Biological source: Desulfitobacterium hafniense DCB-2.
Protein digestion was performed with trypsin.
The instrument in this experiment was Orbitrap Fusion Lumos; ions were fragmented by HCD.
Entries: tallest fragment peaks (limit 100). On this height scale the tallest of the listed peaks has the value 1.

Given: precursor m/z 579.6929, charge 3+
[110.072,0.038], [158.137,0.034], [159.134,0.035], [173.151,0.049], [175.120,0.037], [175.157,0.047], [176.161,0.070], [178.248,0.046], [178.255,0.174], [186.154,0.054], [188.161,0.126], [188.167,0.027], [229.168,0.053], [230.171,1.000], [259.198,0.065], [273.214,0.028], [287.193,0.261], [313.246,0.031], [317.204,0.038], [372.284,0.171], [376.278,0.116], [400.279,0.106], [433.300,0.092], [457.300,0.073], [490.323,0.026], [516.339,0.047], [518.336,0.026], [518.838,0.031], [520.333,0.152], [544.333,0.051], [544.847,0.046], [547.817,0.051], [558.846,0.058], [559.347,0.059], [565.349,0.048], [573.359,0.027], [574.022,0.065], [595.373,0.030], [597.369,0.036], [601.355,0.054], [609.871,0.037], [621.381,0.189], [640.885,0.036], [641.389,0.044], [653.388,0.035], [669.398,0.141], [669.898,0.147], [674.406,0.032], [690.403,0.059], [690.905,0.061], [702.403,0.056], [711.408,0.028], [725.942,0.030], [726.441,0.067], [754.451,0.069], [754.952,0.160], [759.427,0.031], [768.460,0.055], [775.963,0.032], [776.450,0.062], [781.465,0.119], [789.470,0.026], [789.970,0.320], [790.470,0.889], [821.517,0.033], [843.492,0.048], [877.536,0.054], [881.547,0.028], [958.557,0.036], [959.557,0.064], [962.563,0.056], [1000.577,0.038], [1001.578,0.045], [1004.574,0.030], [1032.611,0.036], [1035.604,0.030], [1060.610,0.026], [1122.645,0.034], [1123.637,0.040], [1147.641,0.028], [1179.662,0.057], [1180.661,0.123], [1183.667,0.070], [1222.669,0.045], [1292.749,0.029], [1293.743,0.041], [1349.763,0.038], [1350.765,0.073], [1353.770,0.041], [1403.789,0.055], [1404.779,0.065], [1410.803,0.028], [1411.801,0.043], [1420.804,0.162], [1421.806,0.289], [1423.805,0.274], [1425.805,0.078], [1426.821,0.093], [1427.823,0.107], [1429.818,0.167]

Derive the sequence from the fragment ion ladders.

Precursor: m/z 579.6929; charge: 3+; neutral mass: 1736.057 Da.

y ladder from the C-terminus, baseline water + proton = 19.018:
y1 376.278: +357.260 = K(+229.16)
y2 433.300: +57.022 = G
y3 520.333: +87.033 = S
y4 621.381: +101.048 = T
Difference between MH+ and the last y ion: 1115.68 = residues left unassigned

From a start of one proton (1.007), the b ions read from the N-terminal end:
b1 287.193: +286.186 = G with the terminal +229.16
b2 400.279: +113.086 = L/I
b3 457.300: +57.021 = G
b4 544.333: +87.033 = S
b5 601.355: +57.022 = G
b6 702.403: +101.048 = T
b7 759.427: +57.024 = G

Between the cleavages of b 759.427 and y 621.381, by the precursor mass: 357.26 = K(+229.16)

[+229.1629]-GIGSGTGK[+229.1629]TSGK[+229.1629], calculated mass 1736.040 Da, is the peptide that was matched. These steps cannot tell L from I.

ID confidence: 99%
Assignments: intact tag 230.171 | b1+ 287.193 | y4+ 621.381 | a2+ 372.284 | y3+ 520.333 | y10++ isotope 669.898 | y10++ 669.398 | y1+ 376.278 | b2+ 400.279 | y2+ 433.300 | b3+ 457.300 | a1+ 259.198 | b8++ isotope 559.347 | b8++ 558.846 | b6+ 702.403 | b5+ 601.355 | b4+ 544.333 | a4+ 516.339 | y9++ isotope 641.389 | y8++ 597.369 | y9++ 640.885 | a6+ 674.406 | y6++ isotope 518.838 | b7+ 759.427 | y11++ 725.942 | a5+ 573.359 | y6++ 518.336